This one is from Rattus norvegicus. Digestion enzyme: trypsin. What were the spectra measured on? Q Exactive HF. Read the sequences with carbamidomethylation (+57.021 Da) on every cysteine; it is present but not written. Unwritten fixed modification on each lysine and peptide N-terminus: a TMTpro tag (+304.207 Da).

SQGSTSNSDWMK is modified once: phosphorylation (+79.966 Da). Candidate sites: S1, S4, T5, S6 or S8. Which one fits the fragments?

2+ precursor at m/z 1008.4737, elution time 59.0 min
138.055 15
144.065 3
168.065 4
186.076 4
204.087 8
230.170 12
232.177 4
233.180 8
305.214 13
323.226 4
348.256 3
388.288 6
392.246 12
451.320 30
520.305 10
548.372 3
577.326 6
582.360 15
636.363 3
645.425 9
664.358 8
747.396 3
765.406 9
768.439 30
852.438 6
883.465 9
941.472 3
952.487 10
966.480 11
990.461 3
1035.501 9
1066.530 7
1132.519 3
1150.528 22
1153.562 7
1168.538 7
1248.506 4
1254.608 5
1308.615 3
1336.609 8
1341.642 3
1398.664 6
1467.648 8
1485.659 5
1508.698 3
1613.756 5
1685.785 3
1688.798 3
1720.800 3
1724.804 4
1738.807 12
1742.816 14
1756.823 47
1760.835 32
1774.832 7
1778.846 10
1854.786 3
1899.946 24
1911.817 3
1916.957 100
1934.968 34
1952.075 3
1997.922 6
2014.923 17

Site assignment: S8 (SQGSTSNS[Phospho]DWMK). The observation of b6 at 852.438 and b7 at 966.480 is consistent with S8 and inconsistent with S6. A modification at S8 accounts for b5 at 765.406, b6 at 852.438 and b7 at 966.480, whereas one at T5 does not. Checked against b4 at 664.358, b5 at 765.406 and b7 at 966.480: S8 fits, no fit for S4.

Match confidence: 99%
Peaks accounted for:
451.320  y1
768.439  y3
1150.528  b9-H3PO4
582.360  y2
305.214  whole tag
392.246  b1
966.480  b7
952.487  y5-H3PO4
520.305  b2
1035.501  b8-H3PO4
765.406  b5
883.465  y4
1467.648  b11-H3PO4
664.358  b4
1336.609  b10-H3PO4
1153.562  y7-H3PO4
1066.530  y6-H3PO4
1398.664  y10-H3PO4
852.438  b6
577.326  b3
1254.608  y8-H3PO4
1248.506  b9
1341.642  y9-H3PO4
747.396  b5-H2O
636.363  a4